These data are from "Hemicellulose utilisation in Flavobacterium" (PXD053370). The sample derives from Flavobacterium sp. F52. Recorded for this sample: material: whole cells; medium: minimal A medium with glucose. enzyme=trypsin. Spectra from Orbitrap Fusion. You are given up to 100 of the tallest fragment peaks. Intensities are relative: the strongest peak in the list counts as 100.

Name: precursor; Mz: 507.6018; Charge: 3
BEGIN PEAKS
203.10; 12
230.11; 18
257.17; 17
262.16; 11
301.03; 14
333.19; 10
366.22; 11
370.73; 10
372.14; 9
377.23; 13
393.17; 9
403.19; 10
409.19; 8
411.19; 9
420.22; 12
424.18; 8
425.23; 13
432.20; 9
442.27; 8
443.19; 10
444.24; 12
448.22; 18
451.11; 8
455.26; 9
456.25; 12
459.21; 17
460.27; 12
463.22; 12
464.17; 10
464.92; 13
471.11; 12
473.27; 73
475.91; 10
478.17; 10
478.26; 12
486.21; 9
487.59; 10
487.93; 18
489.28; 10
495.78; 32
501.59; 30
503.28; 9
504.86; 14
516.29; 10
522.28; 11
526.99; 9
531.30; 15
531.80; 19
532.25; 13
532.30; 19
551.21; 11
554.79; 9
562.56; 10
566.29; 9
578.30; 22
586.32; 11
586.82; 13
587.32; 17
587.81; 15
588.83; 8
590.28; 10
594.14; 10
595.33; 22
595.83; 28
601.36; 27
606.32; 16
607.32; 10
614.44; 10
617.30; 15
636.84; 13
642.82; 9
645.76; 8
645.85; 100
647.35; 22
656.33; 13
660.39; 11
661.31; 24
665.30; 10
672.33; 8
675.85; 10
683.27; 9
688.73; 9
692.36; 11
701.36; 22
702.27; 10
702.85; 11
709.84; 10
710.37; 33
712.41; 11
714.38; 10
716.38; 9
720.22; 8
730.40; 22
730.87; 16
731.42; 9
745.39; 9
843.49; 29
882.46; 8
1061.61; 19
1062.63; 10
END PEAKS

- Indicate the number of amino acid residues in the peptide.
  Its length is 13 residues.

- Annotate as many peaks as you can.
  473.27 y4, 601.36 y5, 730.40 y6, 843.49 y7, 495.78 y8++, 1061.61 y9, 531.30 y9++, 595.33 y10++, 645.85 y11++, 710.37 y12++, 455.26 y4-H2O, 456.25 y4-NH3, 586.32 y10-H2O++, 586.82 y10-NH3++, 636.84 y11-H2O++, 701.36 y12-H2O++, 203.10 a2, 501.59 precursor-H2O+++, 448.22 int(TQAF), 531.80 y9++ iso1, 532.30 y9++ iso2, 587.32 y10-NH3++ iso1, 595.83 y10++ iso1

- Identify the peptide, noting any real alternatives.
  TETQAFLEKPTQK (confidence 99%)

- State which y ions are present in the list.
  y4, y5, y6, y7, y8, y9, y10, y11 and y12.